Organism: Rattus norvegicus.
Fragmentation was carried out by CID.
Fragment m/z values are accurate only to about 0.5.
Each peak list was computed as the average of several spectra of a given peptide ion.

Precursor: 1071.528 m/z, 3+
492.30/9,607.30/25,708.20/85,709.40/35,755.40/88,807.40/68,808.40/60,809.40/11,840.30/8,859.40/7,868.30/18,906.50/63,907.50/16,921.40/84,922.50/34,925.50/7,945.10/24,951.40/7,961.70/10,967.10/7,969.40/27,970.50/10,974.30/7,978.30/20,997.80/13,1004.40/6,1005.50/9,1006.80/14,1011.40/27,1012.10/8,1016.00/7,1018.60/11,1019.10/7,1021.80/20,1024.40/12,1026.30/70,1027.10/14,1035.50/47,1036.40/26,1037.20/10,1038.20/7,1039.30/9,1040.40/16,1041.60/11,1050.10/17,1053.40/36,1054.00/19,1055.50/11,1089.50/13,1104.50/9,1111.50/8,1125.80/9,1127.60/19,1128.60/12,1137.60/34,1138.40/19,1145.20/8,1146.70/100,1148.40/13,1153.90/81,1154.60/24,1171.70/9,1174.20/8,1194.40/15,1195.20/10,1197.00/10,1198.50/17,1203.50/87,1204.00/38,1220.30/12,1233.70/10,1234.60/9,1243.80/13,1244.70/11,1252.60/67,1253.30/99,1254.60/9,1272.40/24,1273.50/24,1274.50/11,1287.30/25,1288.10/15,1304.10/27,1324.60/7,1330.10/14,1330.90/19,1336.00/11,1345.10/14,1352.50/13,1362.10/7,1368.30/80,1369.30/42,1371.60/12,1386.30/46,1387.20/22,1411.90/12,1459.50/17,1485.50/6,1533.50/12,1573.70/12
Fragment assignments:
ion	m/z
y4	492.30
y5 +D	607.30
y6 +T	708.20
y7 +V	807.40
y8 +V	906.50
y9 +V	1005.50
y19++	1089.50
y20++ +N	1146.70
y22++ +VL	1252.60
b9	921.40
b10 +N	1035.50
b17++	925.50
b20++ +EDN	1104.50
b21++ +V	1153.90
b22++ +V	1204.00
b23++ +V	1253.30
b26++ +TDT	1411.90
b10-NH3	1018.60
b21-H2O++	1145.20
y8 iso1	907.50
b9 iso1	922.50
b10 iso1	1036.40
Sequence: GLQLILAVLNPETNEDEEDNVVVTDTDEK, very high
Modifications: none
Chemical formula: C136H222N34O55
Theoretical neutral mass: 3211.5620 Da
Protein's organism: Rattus norvegicus